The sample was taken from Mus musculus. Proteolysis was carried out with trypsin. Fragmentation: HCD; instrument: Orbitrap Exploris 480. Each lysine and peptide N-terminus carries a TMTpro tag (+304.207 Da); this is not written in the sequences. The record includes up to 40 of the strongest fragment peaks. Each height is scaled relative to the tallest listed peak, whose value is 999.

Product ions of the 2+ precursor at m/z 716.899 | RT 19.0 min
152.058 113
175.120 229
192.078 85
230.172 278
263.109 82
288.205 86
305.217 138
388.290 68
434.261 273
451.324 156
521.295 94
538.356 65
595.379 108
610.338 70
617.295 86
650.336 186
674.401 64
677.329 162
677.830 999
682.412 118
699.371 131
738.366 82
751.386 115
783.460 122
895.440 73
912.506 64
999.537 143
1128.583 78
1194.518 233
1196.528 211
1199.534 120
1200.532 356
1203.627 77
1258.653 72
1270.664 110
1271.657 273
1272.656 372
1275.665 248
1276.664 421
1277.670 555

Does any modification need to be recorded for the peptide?
No modification to report.

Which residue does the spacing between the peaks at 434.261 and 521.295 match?
Peak-to-peak difference 87.034; matches serine (S), residue mass 87.032.

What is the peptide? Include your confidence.
ESETSGSK
Certainty: very high, 99%

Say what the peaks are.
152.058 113 n/a
175.120 229 n/a
192.078 85 n/a
230.172 278 n/a
263.109 82 n/a
288.205 86 n/a
305.217 138 cleaved tag
388.290 68 n/a
434.261 273 b1
451.324 156 y1
521.295 94 b2
538.356 65 y2
595.379 108 y3
610.338 70 n/a
617.295 86 n/a
650.336 186 b3
674.401 64 n/a
677.329 162 n/a
677.830 999 n/a
682.412 118 y4
699.371 131 n/a
738.366 82 n/a
751.386 115 b4
783.460 122 y5
895.440 73 b6
912.506 64 y6
999.537 143 y7
1128.583 78 n/a
1194.518 233 n/a
1196.528 211 n/a
1199.534 120 n/a
1200.532 356 n/a
1203.627 77 n/a
1258.653 72 n/a
1270.664 110 n/a
1271.657 273 n/a
1272.656 372 n/a
1275.665 248 n/a
1276.664 421 n/a
1277.670 555 n/a